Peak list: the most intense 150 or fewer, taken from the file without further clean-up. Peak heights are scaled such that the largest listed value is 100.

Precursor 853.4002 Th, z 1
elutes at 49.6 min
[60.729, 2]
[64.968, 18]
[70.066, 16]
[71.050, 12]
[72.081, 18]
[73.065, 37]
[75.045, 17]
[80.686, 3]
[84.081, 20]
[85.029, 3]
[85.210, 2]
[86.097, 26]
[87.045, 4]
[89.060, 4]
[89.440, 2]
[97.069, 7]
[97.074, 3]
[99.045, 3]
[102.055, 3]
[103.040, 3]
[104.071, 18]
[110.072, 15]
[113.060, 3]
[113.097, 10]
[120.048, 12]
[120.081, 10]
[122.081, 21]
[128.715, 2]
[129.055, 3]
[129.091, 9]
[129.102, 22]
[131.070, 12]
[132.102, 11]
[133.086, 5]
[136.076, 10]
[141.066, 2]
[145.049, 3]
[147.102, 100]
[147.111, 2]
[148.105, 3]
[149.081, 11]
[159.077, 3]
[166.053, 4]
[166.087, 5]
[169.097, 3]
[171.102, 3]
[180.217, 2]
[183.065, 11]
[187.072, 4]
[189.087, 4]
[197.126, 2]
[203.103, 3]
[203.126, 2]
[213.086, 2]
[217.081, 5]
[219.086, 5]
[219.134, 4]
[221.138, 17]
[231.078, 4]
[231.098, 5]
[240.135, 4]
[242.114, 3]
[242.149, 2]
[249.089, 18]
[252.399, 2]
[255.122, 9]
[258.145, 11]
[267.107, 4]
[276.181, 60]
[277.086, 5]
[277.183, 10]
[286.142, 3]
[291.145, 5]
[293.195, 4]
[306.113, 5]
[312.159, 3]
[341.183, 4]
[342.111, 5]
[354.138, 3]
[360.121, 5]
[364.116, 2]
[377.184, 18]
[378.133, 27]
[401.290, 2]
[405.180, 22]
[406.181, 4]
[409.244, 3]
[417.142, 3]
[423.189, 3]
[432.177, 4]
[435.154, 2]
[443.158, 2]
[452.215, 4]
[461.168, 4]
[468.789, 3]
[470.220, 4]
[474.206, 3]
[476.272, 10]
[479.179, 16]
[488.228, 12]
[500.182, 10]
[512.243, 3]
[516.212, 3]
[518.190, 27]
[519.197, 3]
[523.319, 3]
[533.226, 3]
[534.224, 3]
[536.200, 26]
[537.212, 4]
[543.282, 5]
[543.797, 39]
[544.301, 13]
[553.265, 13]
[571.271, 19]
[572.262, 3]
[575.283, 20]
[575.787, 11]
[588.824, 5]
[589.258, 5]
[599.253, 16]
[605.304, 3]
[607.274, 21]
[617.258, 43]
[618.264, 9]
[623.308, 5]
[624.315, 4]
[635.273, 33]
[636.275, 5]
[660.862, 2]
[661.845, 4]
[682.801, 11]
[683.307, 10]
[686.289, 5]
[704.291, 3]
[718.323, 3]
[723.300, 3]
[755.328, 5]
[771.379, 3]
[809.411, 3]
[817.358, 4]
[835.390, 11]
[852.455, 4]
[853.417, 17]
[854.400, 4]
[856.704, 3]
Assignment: TEM(+15.99)TGVSL
Conf.: 99%
Formula: C34H60N8O15S
Theoretical neutral mass: 852.3899 Da
Precursor error: +3.6 ppm
Intensity explained: 29%
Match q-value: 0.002
Protein's organism: Homo sapiens
Neutral mass: 852.393 Da
Residues whose order the peaks leave open: T1-E2
Matched peaks:
72.081  V immonium
86.097  L/I immonium
102.055  E immonium
132.102  y1
203.103  a2
219.134  y2
231.098  b2
240.135  int TGV-H2O
258.145  int TGV
306.113  int M(+15.99)TG
378.133  b3
405.180  int M(+15.99)TGV
406.181  int M(+15.99)TGV iso1
435.154  int EM(+15.99)TG
461.168  b4-H2O
476.272  y5
479.179  b4
518.190  b5-H2O
519.197  b5-H2O iso1
536.200  b5
571.271  b6-CH4SO
605.304  y6-H2O
607.274  a6
617.258  b6-H2O
618.264  b6-H2O iso1
623.308  y6
624.315  y6 iso1
635.273  b6
636.275  b6 iso1
704.291  b7-H2O
835.390  precursor-H2O

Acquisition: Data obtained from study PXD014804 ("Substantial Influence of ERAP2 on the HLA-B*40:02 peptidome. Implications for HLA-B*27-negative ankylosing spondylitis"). Material from Homo sapiens was analysed. Recorded for this sample: strain: HMy2.C1R transfected with HLA-B*40:02; material: B lymphoblastoid cells; extract: HLA class I-bound peptides (W6/32 immunoaffinity, acid elution). Was there a digestion step? No, the peptides were measured without protease treatment. Instrument: Q Exactive (fragmentation by HCD).